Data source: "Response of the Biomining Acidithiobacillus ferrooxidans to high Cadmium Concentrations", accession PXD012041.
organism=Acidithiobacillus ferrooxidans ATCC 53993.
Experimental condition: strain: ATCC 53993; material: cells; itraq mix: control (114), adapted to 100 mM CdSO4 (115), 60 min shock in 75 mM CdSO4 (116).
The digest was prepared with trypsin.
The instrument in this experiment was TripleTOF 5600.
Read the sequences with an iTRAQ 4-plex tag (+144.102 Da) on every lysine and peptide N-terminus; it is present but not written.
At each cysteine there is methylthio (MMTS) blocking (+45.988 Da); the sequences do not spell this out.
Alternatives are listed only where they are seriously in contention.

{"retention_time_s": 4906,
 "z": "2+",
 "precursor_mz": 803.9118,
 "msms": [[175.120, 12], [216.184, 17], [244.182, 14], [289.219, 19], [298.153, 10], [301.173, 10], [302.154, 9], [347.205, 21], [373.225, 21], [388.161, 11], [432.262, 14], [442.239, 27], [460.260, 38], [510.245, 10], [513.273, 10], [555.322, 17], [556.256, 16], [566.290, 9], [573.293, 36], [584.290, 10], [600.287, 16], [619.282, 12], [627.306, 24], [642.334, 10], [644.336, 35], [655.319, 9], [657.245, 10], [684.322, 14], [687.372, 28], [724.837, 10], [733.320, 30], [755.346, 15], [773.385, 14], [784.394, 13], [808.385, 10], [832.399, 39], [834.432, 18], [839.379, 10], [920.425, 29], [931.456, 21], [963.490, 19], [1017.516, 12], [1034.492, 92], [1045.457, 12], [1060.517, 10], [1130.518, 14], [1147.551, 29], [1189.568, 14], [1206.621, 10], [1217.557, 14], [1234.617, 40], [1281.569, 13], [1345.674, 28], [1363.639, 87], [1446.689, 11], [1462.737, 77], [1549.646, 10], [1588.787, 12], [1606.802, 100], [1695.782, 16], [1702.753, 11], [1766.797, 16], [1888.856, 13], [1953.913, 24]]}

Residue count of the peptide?
Residues: 13.

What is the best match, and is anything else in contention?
{"VESINFEAPEATR": "almost certain"}

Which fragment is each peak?
175.120 y1
216.184 a1
244.182 b1
347.205 y3
373.225 b2
432.262 a3
442.239 b3-H2O
460.260 b3
555.322 b4-H2O
573.293 y5
627.306 y6-NH3
644.336 y6
687.372 b5
773.385 y7
834.432 b6
963.490 b7
1017.516 b8-NH3
1034.492 y9
1217.557 y11-NH3
1234.617 y11
1363.639 y12

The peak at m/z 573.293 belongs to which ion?
m/z 573.293 represents y5, namely the last 5 residues (PEATR), charge 1+.

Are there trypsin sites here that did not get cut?
Zero.

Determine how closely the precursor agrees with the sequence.
The theoretical m/z is 803.9133, which gives an error of -1.9 ppm.